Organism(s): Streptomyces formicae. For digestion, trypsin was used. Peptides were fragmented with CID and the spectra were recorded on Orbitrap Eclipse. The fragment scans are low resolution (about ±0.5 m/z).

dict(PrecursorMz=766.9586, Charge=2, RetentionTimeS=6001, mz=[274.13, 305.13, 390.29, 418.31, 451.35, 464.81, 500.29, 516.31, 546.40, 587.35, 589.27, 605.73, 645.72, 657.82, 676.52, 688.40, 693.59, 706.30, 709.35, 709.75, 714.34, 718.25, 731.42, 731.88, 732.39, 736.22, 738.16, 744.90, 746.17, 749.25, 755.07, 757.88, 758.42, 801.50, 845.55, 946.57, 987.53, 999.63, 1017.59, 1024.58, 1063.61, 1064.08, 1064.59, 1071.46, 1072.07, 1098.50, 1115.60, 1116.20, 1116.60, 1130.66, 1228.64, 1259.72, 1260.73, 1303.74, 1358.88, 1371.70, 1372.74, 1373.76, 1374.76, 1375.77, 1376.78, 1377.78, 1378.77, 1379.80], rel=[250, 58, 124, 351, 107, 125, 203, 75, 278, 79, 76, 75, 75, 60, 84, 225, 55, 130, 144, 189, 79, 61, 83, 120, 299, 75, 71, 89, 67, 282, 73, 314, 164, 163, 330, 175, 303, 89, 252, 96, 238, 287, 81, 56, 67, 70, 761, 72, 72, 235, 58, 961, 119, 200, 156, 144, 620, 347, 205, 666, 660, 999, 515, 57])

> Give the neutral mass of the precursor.
Using (m/z − 1.00728) × 2, the mass is 1531.903 Da.

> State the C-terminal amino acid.
Arginine, i.e. R.

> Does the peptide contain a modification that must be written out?
Yes, list a TMTpro tag on the N-terminus.

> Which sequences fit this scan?
[TMTpro]-LQWLTALEVR
Estimated confidence: 99%

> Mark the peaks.
1259.72 b8, 1115.60 y9, 418.31 b1, 845.55 b4, 757.88 precursor-H2O(2+), 987.53 y8, 732.39 b3, 546.40 b2, 1017.59 b6, 274.13 y2, 1130.66 b7, 688.40 y6, 946.57 b5, 801.50 y7, 1358.88 b9, 390.29 a1, 1260.73 b8 M+1, 999.63 b6-H2O, 587.35 y5, 714.34 b3-H2O, 516.31 y4, 1098.50 y9-NH3

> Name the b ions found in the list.
b1, b2, b3, b4, b5, b6, b7, b8 and b9.

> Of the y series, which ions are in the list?
y2, y4, y5, y6, y7, y8 and y9.

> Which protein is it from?
AAA+ ATPase domain-containing protein (KY5_5107c, A0A291QFB1), residues 182 to 191; number of other genes with the same peptide: 1.